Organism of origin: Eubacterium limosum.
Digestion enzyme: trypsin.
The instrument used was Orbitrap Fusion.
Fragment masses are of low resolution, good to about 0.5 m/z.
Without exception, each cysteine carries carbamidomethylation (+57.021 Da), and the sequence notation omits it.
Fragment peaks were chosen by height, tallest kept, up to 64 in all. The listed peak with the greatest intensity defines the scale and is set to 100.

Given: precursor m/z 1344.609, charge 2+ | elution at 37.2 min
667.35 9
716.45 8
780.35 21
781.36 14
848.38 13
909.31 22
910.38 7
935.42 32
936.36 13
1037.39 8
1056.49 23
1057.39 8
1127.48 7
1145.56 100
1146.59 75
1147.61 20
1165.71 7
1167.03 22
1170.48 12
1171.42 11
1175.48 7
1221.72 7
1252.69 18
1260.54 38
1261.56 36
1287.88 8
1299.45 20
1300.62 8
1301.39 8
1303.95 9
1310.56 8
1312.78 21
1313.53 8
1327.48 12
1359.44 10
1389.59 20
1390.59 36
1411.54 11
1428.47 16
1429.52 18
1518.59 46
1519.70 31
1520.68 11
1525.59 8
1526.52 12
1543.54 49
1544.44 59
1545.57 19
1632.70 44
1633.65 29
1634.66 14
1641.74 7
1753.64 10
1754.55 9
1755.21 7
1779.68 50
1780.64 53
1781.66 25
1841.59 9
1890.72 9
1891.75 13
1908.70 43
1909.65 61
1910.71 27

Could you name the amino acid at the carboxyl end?
The residue is lysine (K).

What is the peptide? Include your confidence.
IAGDM(ox)YIEFNEEDPLSCAEEVIK (confident, 99%)

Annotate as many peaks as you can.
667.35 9 b6
716.45 8 unassigned
780.35 21 b7
781.36 14 b7 isotope
848.38 13 y7
909.31 22 b8
910.38 7 b8 isotope
935.42 32 y8
936.36 13 y8 isotope
1037.39 8 unassigned
1056.49 23 b9
1057.39 8 b9 isotope
1127.48 7 y10-H2O
1145.56 100 y10
1146.59 75 y10 isotope
1147.61 20 unassigned
1165.71 7 unassigned
1167.03 22 unassigned
1170.48 12 b10
1171.42 11 unassigned
1175.48 7 unassigned
1221.72 7 unassigned
1252.69 18 y21(2+)
1260.54 38 y11
1261.56 36 y11 isotope
1287.88 8 unassigned
1299.45 20 b11
1300.62 8 b11 isotope
1301.39 8 unassigned
1303.95 9 unassigned
1310.56 8 unassigned
1312.78 21 unassigned
1313.53 8 unassigned
1327.48 12 unassigned
1359.44 10 unassigned
1389.59 20 y12
1390.59 36 unassigned
1411.54 11 b12-NH3
1428.47 16 b12
1429.52 18 unassigned
1518.59 46 y13
1519.70 31 y13 isotope
1520.68 11 unassigned
1525.59 8 b13-H2O
1526.52 12 b13-NH3
1543.54 49 b13
1544.44 59 b13 isotope
1545.57 19 unassigned
1632.70 44 y14
1633.65 29 y14 isotope
1634.66 14 unassigned
1641.74 7 unassigned
1753.64 10 b15
1754.55 9 b15 isotope
1755.21 7 unassigned
1779.68 50 y15
1780.64 53 y15 isotope
1781.66 25 unassigned
1841.59 9 unassigned
1890.72 9 y16-H2O
1891.75 13 y16-NH3
1908.70 43 y16
1909.65 61 y16 isotope
1910.71 27 unassigned

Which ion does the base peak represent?
The ion at m/z 1145.56 is y10, corresponding to the last 10 residues (PLSCAEEVIK), charge 1+.

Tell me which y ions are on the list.
y7, y8, y10, y11, y12, y13, y14, y15, y16 and y21.

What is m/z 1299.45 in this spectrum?
Ion: b11. m/z: 1299.45. Corresponds to the first 11 residues (IAGDMYIEFNE), charge 1+.